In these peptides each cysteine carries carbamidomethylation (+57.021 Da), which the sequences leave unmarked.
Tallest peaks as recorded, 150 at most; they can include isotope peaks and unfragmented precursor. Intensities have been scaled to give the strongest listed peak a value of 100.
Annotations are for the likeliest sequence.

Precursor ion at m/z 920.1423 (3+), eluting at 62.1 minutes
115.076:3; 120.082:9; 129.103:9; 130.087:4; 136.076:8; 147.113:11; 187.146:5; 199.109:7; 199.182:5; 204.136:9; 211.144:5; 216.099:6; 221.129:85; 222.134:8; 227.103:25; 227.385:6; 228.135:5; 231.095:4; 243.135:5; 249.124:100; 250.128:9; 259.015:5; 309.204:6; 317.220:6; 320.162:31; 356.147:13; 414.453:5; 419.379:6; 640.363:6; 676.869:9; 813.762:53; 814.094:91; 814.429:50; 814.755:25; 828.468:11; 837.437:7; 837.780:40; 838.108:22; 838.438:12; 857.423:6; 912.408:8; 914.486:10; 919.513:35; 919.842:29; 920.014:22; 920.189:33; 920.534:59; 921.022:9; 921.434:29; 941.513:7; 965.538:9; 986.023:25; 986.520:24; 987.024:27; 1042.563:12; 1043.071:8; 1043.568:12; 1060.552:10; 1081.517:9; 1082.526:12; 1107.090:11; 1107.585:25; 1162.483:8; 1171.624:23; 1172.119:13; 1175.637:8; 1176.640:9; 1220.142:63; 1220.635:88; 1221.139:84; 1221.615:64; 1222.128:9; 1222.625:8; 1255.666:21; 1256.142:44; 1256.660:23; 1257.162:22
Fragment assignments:
  147.11 y1 +K
  204.14 y2 +G
  317.22 y3 +L
  986.02 y18++
  1042.56 y19++ +I
  1107.09 y20++ +E
  1171.62 y21++ +E
  1220.14 y22++ +P
  813.76 y22+++
  1255.67 y23++ +A
  837.44 y23+++
  249.12 b2 +TF
  320.16 b3 +A
  1221.62 b22++
  129.10 y1-H2O
  130.09 y1-NH3
  857.42 b8-H2O
  221.13 a2
  914.49 precursor-NH3+++
  199.11 int(PE-CO)
  227.10 int(PE)
  243.14 int(EI)
  356.15 int(PEE)
  120.08 Imm-F
  136.08 Imm-Y
  222.13 a2 isotope
  250.13 b2 isotope
  814.09 y22+++ isotope
  814.43 y22+++ 2nd isotope
  986.52 y18++ isotope
  987.02 y18++ 2nd isotope
  1043.07 y19++ isotope
  1043.57 y19++ 2nd isotope
  1107.59 y20++ isotope
  1172.12 y21++ isotope
  1220.64 y22++ isotope
  1221.14 y22++ 2nd isotope
Best match: TFAPEEISAMVLTKMKETAEAYLGK
Probability correct: 0.90
Molecular formula: C123H200N28O39S2
Error: +3.0 ppm
Matched intensity: 64%
Protein's organism: Homo sapiens

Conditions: In terms of species, the sample is from Homo sapiens. The peptides result from digestion with trypsin. Which fragmentation method? HCD.